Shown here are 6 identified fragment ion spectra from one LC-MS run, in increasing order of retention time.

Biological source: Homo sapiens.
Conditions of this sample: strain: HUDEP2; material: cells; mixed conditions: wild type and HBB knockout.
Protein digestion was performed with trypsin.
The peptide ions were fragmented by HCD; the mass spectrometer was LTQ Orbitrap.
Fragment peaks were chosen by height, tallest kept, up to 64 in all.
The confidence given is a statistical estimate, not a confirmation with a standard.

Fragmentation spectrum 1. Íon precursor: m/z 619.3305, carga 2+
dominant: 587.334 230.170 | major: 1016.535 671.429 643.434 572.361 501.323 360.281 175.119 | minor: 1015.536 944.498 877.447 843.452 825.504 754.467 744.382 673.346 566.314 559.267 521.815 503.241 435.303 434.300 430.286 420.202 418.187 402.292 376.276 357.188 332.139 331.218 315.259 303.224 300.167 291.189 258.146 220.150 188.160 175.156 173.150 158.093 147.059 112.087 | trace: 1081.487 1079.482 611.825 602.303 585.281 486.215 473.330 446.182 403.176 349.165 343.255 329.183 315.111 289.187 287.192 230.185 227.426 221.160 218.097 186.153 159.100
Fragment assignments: imm. R-NH3 at 112.087, y(1)-NH3+ at 158.093, y(1)+ at 175.119, whole tag at 230.170, a(1)+ at 303.224, b(1)+ at 331.218, y(2)-NH3+ at 332.139, y(2)+ at 349.165, a(2)+ at 402.292, y(3)-NH3+ at 403.176, y(3)+ at 420.202, b(2)+ at 430.286, a(3)+ at 473.330, b(3)+ at 501.323, y(4)-CH4SO+ at 503.241, b(4)+ at 572.361, precursor-CH4SO++ at 587.334, a(5)+ at 643.434, b(5)+ at 671.429, y(6)-CH4SO+ at 673.346, y(7)-CH4SO+ at 744.382, b(6)-CH4SO+ at 754.467, b(7)-CH4SO+ at 825.504, y(8)-CH4SO+ at 843.452
Putative peptide: [+229.1629]-TVAAVM[+15.9949]AC[+71.0371]R
Estimated confidence: 90%
Protein: ER membrane protein complex subunit 1 (EMC1, Q8N766)
Protein positions: 331-339

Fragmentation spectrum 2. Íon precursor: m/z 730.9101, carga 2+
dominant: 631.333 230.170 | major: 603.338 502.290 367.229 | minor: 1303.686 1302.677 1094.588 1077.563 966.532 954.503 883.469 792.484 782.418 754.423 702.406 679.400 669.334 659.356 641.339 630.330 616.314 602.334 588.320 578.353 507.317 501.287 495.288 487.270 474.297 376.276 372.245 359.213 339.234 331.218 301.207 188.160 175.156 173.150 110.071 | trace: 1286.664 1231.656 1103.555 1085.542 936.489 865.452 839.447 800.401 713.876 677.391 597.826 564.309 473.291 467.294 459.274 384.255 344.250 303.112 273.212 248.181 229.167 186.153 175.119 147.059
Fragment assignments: imm. H at 110.071, whole tag at 230.170, a(1)+ at 339.234, b(1)+ at 367.229, y(1)+ at 376.276, a(2)+ at 467.294, b(2)+ at 495.288, y(2)+ at 507.317, y(3)+ at 578.353, a(3)+ at 641.339, b(3)+ at 669.334, y(4)+ at 679.400, a(4)+ at 754.423, b(4)+ at 782.418, y(5)+ at 792.484, b(5)-H2O+ at 865.452, b(5)+ at 883.469, b(6)-H2O+ at 936.489, b(6)+ at 954.503, y(6)+ at 966.532, y(7)-NH3+ at 1077.563, b(7)+ at 1085.542, y(7)+ at 1094.588
Putative peptide: [+229.1629]-HQC[+71.0371]ITAMK[+229.1629]
Estimated confidence: 90%
Protein: Nuclear pore complex protein Nup98-Nup96 (NUP98, P52948)
Protein positions: 186-193

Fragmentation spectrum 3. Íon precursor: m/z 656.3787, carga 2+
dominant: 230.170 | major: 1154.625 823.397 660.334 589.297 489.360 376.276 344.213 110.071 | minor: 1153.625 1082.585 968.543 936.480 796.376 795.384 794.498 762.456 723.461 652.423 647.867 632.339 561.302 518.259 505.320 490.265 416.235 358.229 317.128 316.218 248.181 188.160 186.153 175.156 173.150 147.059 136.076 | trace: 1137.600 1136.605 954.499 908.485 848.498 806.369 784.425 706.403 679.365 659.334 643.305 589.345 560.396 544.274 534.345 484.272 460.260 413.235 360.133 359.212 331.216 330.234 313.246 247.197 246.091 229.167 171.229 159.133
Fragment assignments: imm. Y at 136.076, whole tag at 230.170, C[+71.0371]A internal at 246.091, a(1)+ at 316.218, C[+71.0371]AA internal at 317.128, b(1)+ at 344.213, y(1)+ at 376.276, y(2)+ at 489.360, a(2)+ at 490.265, b(2)+ at 518.259, a(3)+ at 561.302, b(3)+ at 589.297, a(4)+ at 632.339, b(4)-NH3+ at 643.305, precursor-NH3++ at 647.867, y(3)+ at 652.423, b(4)+ at 660.334, y(4)+ at 723.461, y(5)+ at 794.498, b(5)-NH3+ at 806.369, b(5)+ at 823.397, a(6)+ at 908.485, b(6)+ at 936.480, y(6)+ at 968.543
Putative peptide: [+229.1629]-NC[+71.0371]AAYLK[+229.1629]
Estimated confidence: 90%

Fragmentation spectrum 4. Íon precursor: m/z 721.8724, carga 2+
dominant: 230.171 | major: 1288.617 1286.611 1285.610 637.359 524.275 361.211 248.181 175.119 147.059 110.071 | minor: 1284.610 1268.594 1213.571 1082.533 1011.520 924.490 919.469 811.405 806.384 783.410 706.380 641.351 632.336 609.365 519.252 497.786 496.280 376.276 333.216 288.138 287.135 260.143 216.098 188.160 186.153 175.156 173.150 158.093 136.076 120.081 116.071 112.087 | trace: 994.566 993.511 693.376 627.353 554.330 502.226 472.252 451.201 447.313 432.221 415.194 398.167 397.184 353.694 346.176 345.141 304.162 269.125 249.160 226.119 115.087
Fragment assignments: imm. R-NH3 at 112.087, imm. Y at 136.076, y(1)-NH3+ at 158.093, y(1)+ at 175.119, whole tag at 230.171, y(2)-NH3+ at 287.135, y(2)+ at 304.162, a(1)+ at 333.216, SQE internal at 345.141, b(1)+ at 361.211, y(3)-NH3+ at 415.194, y(3)+ at 432.221, YLC[+71.0371] internal at 451.201, a(2)+ at 496.280, y(4)-NH3+ at 502.226, y(4)+ at 519.252, b(2)+ at 524.275, a(3)+ at 609.365, y(5)+ at 632.336, b(3)+ at 637.359, a(4)+ at 783.410, y(6)+ at 806.384, b(4)+ at 811.405, y(7)+ at 919.469, b(5)+ at 924.490, b(6)-H2O+ at 993.511, b(6)+ at 1011.520, y(8)+ at 1082.533
Putative peptide: [+229.1629]-MYLC[+71.0371]LSQER
Estimated confidence: 90%
Protein: Recombining binding protein suppressor of hairless (RBPJ, Q06330)
Protein positions: 296-304

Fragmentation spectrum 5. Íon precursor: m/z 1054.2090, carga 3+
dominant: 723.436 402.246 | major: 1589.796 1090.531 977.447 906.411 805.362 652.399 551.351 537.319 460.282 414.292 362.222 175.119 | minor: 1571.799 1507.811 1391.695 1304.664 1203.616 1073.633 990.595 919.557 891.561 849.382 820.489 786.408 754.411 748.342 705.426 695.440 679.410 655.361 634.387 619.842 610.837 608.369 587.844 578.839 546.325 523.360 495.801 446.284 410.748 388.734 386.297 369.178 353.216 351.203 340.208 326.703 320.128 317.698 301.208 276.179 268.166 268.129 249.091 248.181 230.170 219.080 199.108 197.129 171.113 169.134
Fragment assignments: PV-CO internal at 169.134, VA internal at 171.113, y(1)+ at 175.119, PV internal at 197.129, PT internal at 199.108, M[+15.9949]A internal at 219.080, whole tag at 230.170, TM[+15.9949] internal at 249.091, APV internal at 268.166, b(3)++ at 276.179, b(1)+ at 301.208, b(4)-H2O++ at 317.698, ATM[+15.9949] internal at 320.128, b(4)++ at 326.703, b(5)-H2O++ at 353.216, b(5)++ at 362.222, a(2)+ at 386.297, y(4)+ at 402.246, b(6)++ at 410.748, b(2)+ at 414.292, b(7)++ at 460.282, b(8)++ at 495.801, a(3)+ at 523.360, b(9)-H2O++ at 537.319, b(9)++ at 546.325, b(3)+ at 551.351, b(10)-H2O++ at 610.837, b(10)++ at 619.842, b(4)-H2O+ at 634.387, b(4)+ at 652.399, b(11)++ at 655.361, a(5)+ at 695.440, b(5)-H2O+ at 705.426, b(5)+ at 723.436, y(7)+ at 748.342, b(13)++ at 786.408, y(8)+ at 805.362, b(6)+ at 820.489, a(7)+ at 891.561, y(9)+ at 906.411, b(7)+ at 919.557, y(10)+ at 977.447, b(8)+ at 990.595, b(9)-H2O+ at 1073.633, y(11)+ at 1090.531, y(12)+ at 1203.616, y(13)+ at 1304.664, y(14)+ at 1391.695, b(13)-CH4SO+ at 1507.811, b(13)+ at 1571.799, y(16)+ at 1589.796
Putative peptide: [+229.1629]-AIHTAPVATM[+15.9949]AFDPTSTLLATGGC[+71.0371]DGAVR
Estimated confidence: 90%
Protein: Transducin beta-like protein 3 (TBL3, Q12788)
Protein positions: 106-134

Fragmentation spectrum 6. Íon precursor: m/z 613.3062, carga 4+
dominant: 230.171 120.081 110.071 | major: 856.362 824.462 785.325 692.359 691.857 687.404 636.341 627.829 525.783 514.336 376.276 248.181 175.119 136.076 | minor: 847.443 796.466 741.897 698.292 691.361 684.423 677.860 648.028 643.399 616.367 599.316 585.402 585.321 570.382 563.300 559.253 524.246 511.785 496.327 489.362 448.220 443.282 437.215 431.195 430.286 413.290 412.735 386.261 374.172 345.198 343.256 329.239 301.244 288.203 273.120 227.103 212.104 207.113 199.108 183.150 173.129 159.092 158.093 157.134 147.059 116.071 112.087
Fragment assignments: imm. H at 110.071, imm. R-NH3 at 112.087, imm. F at 120.081, y(1)-NH3+ at 158.093, imm. W at 159.092, y(1)+ at 175.119, PE-CO internal at 199.108, PE internal at 227.103, whole tag at 230.171, y(2)-NH3+ at 273.120, a(1)+ at 301.244, b(1)+ at 329.239, PEF internal at 374.172, b(5)++ at 412.735, b(2)+ at 430.286, PEFG internal at 431.195, y(3)+ at 437.215, y(4)+ at 524.246, b(7)++ at 525.783, PEFGQ internal at 559.253, b(8)++ at 599.316, b(3)+ at 616.367, b(9)++ at 627.829, b(4)+ at 687.404, b(10)++ at 691.857, b(10)++ M+1 at 692.359, y(5)+ at 698.292, y(6)+ at 785.325, a(5)+ at 796.466, b(5)+ at 824.462, y(7)+ at 856.362
Putative peptide: [+229.1629]-VTWAHPEFGQVLASC[+71.0371]SFDR
Estimated confidence: 90%
Protein: Nucleoporin SEH1 (SEH1L, Q96EE3)
Protein positions: 63-81